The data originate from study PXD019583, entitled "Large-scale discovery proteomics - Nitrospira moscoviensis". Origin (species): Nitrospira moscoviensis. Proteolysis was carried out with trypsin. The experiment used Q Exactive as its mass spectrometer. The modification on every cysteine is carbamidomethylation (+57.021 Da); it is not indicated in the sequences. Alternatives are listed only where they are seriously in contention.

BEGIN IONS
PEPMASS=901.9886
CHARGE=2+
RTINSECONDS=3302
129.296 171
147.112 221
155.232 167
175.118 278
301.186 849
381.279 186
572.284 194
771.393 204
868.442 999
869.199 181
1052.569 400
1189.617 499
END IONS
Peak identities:
  175.118 y1 +R
  771.393 y6
  868.442 y7 +P
  1052.569 y9 +AL
  1189.617 y10 +H
Putative peptide: ALTTNLHALPPLEQER, 90%
Mods: none
Formula: C79H131N23O25
Error: -3.3 ppm
Matched intensity: 55%
Backbone bonds with an ion: 5 of 15
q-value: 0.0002
From protein: Uncharacterized protein (NITMOv2_0428, A0A0K2G7L1)
Observed mass: 1801.963 Da
Order taken from the database: A1-L6, A8-L9, P11-E15